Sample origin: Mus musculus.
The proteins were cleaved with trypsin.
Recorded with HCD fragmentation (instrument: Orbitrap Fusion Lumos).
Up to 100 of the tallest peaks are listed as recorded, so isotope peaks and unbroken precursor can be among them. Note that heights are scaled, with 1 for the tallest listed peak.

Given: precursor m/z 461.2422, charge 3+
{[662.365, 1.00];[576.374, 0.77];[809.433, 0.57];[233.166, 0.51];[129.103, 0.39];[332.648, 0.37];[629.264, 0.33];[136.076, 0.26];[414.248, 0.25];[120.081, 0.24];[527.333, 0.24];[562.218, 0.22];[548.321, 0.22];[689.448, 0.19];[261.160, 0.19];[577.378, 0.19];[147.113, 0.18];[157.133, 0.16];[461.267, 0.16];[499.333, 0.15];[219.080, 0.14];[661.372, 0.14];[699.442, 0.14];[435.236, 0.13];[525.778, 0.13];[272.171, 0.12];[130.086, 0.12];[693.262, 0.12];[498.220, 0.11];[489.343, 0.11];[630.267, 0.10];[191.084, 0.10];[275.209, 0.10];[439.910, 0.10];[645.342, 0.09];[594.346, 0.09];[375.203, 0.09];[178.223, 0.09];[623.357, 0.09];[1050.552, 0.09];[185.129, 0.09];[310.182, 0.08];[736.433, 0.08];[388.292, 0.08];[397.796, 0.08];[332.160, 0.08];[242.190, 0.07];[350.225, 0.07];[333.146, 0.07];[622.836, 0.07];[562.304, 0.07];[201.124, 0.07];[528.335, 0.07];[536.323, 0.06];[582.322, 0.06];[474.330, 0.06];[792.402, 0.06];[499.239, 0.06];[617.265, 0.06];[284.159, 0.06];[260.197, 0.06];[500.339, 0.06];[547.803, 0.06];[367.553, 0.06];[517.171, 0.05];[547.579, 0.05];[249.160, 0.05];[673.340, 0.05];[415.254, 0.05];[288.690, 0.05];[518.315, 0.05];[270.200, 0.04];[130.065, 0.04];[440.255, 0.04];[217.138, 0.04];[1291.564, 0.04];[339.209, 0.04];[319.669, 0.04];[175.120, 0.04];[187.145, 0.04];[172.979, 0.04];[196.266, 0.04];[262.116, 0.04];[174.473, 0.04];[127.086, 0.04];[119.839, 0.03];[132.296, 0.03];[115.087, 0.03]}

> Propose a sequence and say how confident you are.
{"M[Oxidation]ALDDMISTLKK": "very high, 99%"}

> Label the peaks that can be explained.
  129.103 y1-H2O
  130.086 y1-NH3
  147.113 y1
  191.084 a2
  219.080 b2
  275.209 y2
  288.690 y5^2
  332.160 b3
  388.292 y3
  415.254 internal ISTL
  439.910 precursor-CH4SO^3
  489.343 y4
  498.220 b5-CH4SO
  525.778 y9^2
  562.218 b5
  576.374 y5
  577.378 y5 isotope
  582.322 y10^2
  629.264 b6-CH4SO
  630.267 b6-CH4SO isotope
  693.262 b6
  1050.552 y9
Probable second peptide in the scan: IFNLYPR, 2+, precursor 461.76. Ions: y1 175.120, b2 261.160, y2 272.171, b3 375.203, y3 435.236, y4 548.321, y5 662.365, y6 809.433